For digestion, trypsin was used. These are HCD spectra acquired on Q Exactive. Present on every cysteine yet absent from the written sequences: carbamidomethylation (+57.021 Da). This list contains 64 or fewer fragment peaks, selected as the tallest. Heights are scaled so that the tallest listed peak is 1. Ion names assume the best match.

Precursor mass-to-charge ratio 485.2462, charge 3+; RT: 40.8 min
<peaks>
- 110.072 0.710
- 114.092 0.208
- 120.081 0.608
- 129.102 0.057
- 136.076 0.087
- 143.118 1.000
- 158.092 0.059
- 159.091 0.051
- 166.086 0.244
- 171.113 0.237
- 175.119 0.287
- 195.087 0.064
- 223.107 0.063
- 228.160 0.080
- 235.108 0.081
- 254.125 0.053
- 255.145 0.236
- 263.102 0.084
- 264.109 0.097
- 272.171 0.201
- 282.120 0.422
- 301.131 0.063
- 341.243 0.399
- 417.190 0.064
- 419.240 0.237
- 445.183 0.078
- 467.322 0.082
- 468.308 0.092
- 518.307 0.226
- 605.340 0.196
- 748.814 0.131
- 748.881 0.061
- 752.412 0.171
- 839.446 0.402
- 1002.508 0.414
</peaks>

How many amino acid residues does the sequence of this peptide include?
Length: 13 residues.

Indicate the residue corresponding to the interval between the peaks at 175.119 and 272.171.
The peaks are 97.052 apart, matching proline (P) with residue mass 97.053.

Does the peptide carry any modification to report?
No modification to report.

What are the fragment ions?
175.119 = y1 +R; 272.171 = y2 +P; 419.240 = y3 +F; 518.307 = y4 +V; 605.340 = y5 +S; 752.412 = y6 +F; 839.446 = y7 +S; 1002.508 = y8 +Y; 171.113 = b2 +AV; 158.092 = y1-NH3; 255.145 = y2-NH3; 143.118 = a2; 195.087 = internal-GH; 235.108 = internal-SF; 264.109 = internal-SGH-H2O; 282.120 = internal-SGH; 301.131 = internal-HY; 445.183 = internal-SGHY; 110.072 = immonium H; 120.081 = immonium F; 136.076 = immonium Y

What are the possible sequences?
AVSGHYSFSVFPR, confident, 99%

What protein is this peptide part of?
VWFA domain-containing protein (A0A1I8J3N9), residues 156 to 168; the same sequence is also encoded elsewhere (other genes: 6).